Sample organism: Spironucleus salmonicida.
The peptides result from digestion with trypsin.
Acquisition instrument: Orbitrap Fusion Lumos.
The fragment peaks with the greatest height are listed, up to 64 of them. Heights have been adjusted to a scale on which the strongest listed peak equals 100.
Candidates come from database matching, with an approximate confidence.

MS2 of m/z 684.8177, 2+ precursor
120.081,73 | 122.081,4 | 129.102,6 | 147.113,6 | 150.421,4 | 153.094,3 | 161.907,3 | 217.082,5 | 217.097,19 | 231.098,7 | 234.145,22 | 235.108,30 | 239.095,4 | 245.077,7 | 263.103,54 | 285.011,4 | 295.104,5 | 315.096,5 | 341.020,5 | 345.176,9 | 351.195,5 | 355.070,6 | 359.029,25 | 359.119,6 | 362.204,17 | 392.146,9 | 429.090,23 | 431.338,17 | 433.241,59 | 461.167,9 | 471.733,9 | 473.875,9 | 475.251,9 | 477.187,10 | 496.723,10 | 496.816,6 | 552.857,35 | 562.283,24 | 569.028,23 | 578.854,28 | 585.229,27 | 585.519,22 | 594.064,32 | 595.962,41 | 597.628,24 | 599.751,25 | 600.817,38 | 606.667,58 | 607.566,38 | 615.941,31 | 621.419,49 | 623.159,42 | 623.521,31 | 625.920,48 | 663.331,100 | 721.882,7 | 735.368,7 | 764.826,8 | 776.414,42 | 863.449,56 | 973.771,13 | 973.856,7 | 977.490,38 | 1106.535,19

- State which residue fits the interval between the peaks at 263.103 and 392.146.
  The two peaks differ by 129.043; this matches glutamate (E), residue mass 129.043.

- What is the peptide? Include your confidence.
  FDENSITEAQSK
Assignment confidence: 0.99

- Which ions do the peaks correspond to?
  147.11 -> y1, 234.15 -> y2, 362.20 -> y3, 433.24 -> y4, 562.28 -> y5, 663.33 -> y6, 776.41 -> y7, 863.45 -> y8, 977.49 -> y9, 1106.54 -> y10, 263.10 -> b2, 392.15 -> b3, 129.10 -> y1-H2O, 345.18 -> y3-NH3, 235.11 -> a2, 359.12 -> internal DEN, 120.08 -> Imm-F

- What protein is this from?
  Dynein heavy chain (SS50377_14661, V6LX80), residues 3736 to 3747.

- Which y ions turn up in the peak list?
  y1, y2, y3, y4, y5, y6, y7, y8, y9 and y10.

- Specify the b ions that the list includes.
  b2 and b3.